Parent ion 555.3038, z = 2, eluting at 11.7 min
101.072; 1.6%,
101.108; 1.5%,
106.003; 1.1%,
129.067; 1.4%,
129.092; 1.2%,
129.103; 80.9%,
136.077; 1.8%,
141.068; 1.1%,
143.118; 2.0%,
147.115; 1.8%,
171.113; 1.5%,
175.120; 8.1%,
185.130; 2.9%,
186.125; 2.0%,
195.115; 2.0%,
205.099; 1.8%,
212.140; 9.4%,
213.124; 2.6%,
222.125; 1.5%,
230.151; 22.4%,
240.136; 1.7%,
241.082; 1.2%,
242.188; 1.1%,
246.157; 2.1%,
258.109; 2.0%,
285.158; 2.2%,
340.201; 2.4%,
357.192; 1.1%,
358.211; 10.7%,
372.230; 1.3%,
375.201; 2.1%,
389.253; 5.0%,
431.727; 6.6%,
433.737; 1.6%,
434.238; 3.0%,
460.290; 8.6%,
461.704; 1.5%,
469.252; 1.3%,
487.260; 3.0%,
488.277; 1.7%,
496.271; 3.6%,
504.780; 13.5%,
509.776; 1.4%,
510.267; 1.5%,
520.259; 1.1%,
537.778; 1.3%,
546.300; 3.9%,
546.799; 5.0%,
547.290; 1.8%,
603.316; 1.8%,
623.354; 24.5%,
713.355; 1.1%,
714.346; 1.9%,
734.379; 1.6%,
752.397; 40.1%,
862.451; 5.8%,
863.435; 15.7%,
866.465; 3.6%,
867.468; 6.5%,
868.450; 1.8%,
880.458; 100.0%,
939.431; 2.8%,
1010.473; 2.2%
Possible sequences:
* TKQEYATLR (confidence 99%)
Mods: none
Formula: C48H80N14O16
Calculated mass: 1108.5877 Da
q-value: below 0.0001
Observed mass: 1108.593 Da
Order not shown by the fragments: T7-L8
Annotation: Imm-Q at 101.07; Imm-K at 101.11; Imm-Y at 136.08; y(1) at 175.12; b(2)-H2O at 212.14; b(2)-NH3 at 213.12; b(2) at 230.15; internal QE at 258.11; b(3)-H2O at 340.20; b(3) at 358.21; y(3)-NH3 at 372.23; y(3) at 389.25; y(7)-H2O++ at 431.73; y(4) at 460.29; y(8)-NH3++ at 496.27; y(8)++ at 504.78; prec-H2O++ at 546.30; prec-H2O++ M+1 at 546.80; y(5) at 623.35; y(6) at 752.40; y(7)-H2O at 862.45; y(7)-NH3 at 863.44; y(7) at 880.46

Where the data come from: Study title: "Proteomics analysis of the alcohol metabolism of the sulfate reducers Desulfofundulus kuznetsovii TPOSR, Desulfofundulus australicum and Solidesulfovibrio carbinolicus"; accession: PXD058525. Experimental condition: material: cells; genotype: wild type; treatment: electron donor: methanol; dose: 20 mM; medium: sulfate basal medium with cobalt and vitamin B12; time: mid-exponential phase. For digestion, trypsin was used. Instrument used: Orbitrap Exploris 480. Fragmentation used: HCD.